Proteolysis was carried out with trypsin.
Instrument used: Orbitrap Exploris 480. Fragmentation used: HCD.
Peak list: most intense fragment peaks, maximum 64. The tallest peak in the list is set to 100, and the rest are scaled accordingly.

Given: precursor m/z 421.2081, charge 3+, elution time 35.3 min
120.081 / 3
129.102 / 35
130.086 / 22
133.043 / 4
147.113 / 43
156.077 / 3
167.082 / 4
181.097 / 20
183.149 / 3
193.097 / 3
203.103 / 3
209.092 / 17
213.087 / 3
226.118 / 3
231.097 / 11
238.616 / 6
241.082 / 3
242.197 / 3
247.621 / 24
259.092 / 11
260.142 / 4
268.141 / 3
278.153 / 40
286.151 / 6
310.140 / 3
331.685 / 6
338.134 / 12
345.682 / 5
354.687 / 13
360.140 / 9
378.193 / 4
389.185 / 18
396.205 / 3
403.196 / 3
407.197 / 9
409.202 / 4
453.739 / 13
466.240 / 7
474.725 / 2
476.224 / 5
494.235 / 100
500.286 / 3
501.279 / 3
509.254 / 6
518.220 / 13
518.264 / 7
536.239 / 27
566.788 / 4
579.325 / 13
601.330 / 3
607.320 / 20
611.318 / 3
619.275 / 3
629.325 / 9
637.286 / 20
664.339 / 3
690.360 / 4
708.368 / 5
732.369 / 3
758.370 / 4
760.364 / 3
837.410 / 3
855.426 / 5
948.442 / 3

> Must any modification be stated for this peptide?
No modification to report.

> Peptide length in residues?
10 amino acid residues.

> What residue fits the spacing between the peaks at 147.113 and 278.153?
Peak-to-peak difference 131.040; matches methionine (M), residue mass 131.040.

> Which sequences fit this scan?
EPERLTEEMK
P(correct): 0.99

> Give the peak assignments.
{"y(1)": 147.11, "y(2)": 278.15, "y(3)": 407.20, "y(4)": 536.24, "y(5)": 637.29, "y(7)(2+)": 453.74, "y(8)(2+)": 518.26, "y(9)(2+)": 566.79, "y(9)(3+)": 378.19, "b(7)": 855.43, "y(1)-H2O": 129.10, "y(1)-NH3": 130.09, "y(2)-H2O": 260.14, "y(3)-H2O": 389.19, "y(5)-H2O": 619.28, "y(5)-H2O(2+)": 310.14, "y(8)-H2O(2+)": 509.25, "b(2)-H2O": 209.09, "b(3)-H2O": 338.13, "b(4)-H2O": 494.24, "b(4)-H2O(2+)": 247.62, "b(5)-H2O": 607.32, "b(6)-H2O": 708.37, "b(6)-H2O(2+)": 354.69, "b(7)-H2O": 837.41, "internal-TE-CO": 203.10, "internal-TE-H2O": 213.09, "internal-TE": 231.10, "internal-EE-H2O": 241.08, "internal-EE": 259.09, "internal-ER-H2O": 268.14, "internal-ER": 286.15, "internal-TEE": 360.14, "internal-ERLT": 500.29}